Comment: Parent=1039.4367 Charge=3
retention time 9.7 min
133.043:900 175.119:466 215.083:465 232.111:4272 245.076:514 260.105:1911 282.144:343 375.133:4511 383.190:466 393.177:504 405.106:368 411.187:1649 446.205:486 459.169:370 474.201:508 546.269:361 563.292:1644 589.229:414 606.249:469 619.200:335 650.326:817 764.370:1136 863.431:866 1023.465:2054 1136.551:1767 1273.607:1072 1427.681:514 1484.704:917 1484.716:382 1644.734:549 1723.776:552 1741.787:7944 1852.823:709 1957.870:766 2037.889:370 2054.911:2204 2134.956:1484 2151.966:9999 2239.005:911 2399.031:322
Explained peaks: 175.119 -> y1, 563.292 -> y5, 650.326 -> y6, 764.370 -> y7, 863.431 -> y8, 1023.465 -> y9, 1136.551 -> y10, 1273.607 -> y11, 1427.681 -> y13, 1484.704 -> y14, 1644.734 -> y15, 1741.787 -> y16, 1957.870 -> y18, 2054.911 -> y19, 2151.966 -> y20, 2239.005 -> y21, 2399.031 -> y22, 260.105 -> b2, 375.133 -> b3, 474.201 -> b4, 589.229 -> b5, 546.269 -> y5-NH3, 1723.776 -> y16-H2O, 1852.823 -> y17-H2O, 2037.889 -> y19-NH3, 2134.956 -> y20-NH3, 133.043 -> a1, 232.111 -> a2, 446.205 -> a4, 245.076 -> int. DE, 282.144 -> int. SPP, 405.106 -> int. DEC(cam), 411.187 -> int. PPSE, 459.169 -> int. DVDE, 606.249 -> int. PC(cam)GPGH
Plausible peptides:
1) C(cam)VDVDEC(cam)SPPSEPC(cam)GPGHLC(cam)VNSPGSFR, 99%
Chemical formula: C127H194N38O46S4
Theoretical neutral mass: 3115.2892 Da
Error: -0.3 ppm
Explained intensity: 96%
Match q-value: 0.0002
Neutral mass: 3115.288 Da
Stretches of unproven order: C1-V2, S11-E12, P16-G17, P24-F27

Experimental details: The digestion used trypsin. The data come from Orbitrap Fusion Lumos.